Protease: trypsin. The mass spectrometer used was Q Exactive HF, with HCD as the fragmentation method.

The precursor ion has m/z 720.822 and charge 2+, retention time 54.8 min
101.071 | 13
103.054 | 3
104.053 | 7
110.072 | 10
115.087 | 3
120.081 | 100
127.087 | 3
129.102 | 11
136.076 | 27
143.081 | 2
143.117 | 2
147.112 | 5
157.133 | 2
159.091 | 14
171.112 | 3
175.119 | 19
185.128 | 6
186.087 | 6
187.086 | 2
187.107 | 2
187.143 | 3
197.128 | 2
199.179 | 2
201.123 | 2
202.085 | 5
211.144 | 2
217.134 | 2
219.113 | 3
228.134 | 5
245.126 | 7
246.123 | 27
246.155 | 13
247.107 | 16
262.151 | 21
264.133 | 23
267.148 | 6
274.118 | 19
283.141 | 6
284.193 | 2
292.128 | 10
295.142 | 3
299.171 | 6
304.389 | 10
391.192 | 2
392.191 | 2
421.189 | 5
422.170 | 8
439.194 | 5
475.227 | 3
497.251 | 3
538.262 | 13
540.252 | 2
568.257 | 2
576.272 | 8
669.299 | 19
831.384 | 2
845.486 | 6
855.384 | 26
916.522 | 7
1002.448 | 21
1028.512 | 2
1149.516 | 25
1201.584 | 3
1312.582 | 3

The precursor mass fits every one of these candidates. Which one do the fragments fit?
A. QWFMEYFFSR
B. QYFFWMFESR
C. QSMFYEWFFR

The answer is QYFFWMFESR, option B.

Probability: 99%
Assignments: 101.071 -> a1, 104.053 -> immonium M, 120.081 -> immonium F, 136.076 -> immonium Y, 159.091 -> immonium W, 175.119 -> y1, 245.126 -> y2-NH3, 262.151 -> y2, 264.133 -> a2, 267.148 -> FF-CO internal, 274.118 -> b2-H2O, 292.128 -> b2, 295.142 -> FF internal, 391.192 -> y3, 421.189 -> b3-H2O, 422.170 -> b3-NH3, 439.194 -> b3, 538.262 -> y4, 568.257 -> b4-H2O, 669.299 -> y5, 855.384 -> y6, 1002.448 -> y7, 1149.516 -> y8, 1312.582 -> y9